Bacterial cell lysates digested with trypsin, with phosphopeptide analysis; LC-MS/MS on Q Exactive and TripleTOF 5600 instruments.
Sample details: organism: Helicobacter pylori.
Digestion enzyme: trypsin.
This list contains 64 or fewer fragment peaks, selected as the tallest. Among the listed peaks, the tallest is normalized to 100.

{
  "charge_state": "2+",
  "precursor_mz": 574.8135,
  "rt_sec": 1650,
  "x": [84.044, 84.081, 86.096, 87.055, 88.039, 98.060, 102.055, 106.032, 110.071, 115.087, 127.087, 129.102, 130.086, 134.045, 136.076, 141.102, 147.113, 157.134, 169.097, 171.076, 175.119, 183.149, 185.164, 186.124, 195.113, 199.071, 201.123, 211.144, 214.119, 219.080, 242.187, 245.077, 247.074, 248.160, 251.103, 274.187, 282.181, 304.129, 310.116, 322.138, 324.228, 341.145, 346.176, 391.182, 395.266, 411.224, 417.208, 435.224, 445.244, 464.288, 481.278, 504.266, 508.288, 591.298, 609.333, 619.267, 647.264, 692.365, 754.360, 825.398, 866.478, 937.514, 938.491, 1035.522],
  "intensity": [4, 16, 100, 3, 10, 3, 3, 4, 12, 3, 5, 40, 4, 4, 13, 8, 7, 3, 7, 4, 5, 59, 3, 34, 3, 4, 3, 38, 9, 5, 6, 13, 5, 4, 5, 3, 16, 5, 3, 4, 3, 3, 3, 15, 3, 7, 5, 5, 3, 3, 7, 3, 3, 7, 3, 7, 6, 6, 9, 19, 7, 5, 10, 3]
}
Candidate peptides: {"IPIAYSLKED": 0.99}
Elemental formula: C53H85N11O17
Calculated mass: 1147.6125 Da
Precursor error: -0.0 ppm
Matched intensity: 61%
From protein: Protein TonB (tonB, O25899)
Position in protein: 276-285
Organism: Helicobacter pylori
Precursor neutral mass: 1147.612 Da
Fragment assignments:
y1: 134.045
y3: 391.182
y4: 504.266
y5: 591.298
y6: 754.360
y7: 825.398
y8: 938.491
b2: 211.144
b3: 324.228
b4: 395.266
y2-H2O: 245.077
a2: 183.149
int(SL): 201.123
int(LK): 242.187
int(YS): 251.103
int(PIA): 282.181
int(AYS-H2O): 304.129
int(AYS): 322.138
int(IAYS): 435.224
int(PIAY): 445.244
E-H2O immonium: 84.044
K-NH3 immonium: 84.081
L/I immonium: 86.096
D immonium: 88.039
E immonium: 102.055
Y immonium: 136.076